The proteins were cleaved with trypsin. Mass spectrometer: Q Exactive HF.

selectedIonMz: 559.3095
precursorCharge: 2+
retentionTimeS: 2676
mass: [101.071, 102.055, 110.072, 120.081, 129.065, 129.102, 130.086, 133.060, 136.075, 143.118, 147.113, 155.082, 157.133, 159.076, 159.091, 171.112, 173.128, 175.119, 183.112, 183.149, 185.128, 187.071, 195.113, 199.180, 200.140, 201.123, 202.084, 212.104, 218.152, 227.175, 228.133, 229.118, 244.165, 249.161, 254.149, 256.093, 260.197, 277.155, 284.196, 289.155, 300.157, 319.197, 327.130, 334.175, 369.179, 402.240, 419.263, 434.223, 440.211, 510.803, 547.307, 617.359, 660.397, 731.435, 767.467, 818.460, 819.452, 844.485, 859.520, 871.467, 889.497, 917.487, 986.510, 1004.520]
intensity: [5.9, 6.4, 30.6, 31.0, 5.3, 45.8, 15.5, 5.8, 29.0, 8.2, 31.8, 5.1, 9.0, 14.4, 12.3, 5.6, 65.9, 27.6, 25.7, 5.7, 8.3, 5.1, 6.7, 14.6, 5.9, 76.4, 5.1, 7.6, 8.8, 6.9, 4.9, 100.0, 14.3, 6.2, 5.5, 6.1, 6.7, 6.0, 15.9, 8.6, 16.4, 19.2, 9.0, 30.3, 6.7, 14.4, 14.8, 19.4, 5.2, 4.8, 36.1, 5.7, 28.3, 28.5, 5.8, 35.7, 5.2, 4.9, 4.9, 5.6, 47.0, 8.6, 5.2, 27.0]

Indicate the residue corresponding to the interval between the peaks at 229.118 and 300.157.
Delta = 71.039; match: alanine (A) (residue mass 71.037).

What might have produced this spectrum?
{"LDASAILDTAK": "very high, 99%"}

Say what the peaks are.
129.102 y(1)-18 | 130.086 y(1)-17 | 147.113 y(1) | 157.133 int. AI-28 | 159.076 int. AS | 185.128 int. AI | 187.071 int. DA | 199.180 int. IL-28 | 200.140 y(2)-18 | 201.123 a(2) | 218.152 y(2) | 227.175 int. IL | 229.118 b(2) | 300.157 b(3) | 319.197 y(3) | 369.179 b(4)-18 | 434.223 y(4) | 440.211 b(5)-18 | 547.307 y(5) | 660.397 y(6) | 731.435 y(7) | 818.460 y(8) | 889.497 y(9) | 986.510 y(10)-18 | 1004.520 y(10)

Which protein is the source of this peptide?
Leucine-rich PPR motif-containing protein, mitochondrial (Lrpprc, Q6PB66), residues 739 to 749.

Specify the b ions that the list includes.
b2 and b3.

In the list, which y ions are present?
y1, y2, y3, y4, y5, y6, y7, y8, y9 and y10.

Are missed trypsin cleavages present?
There are none.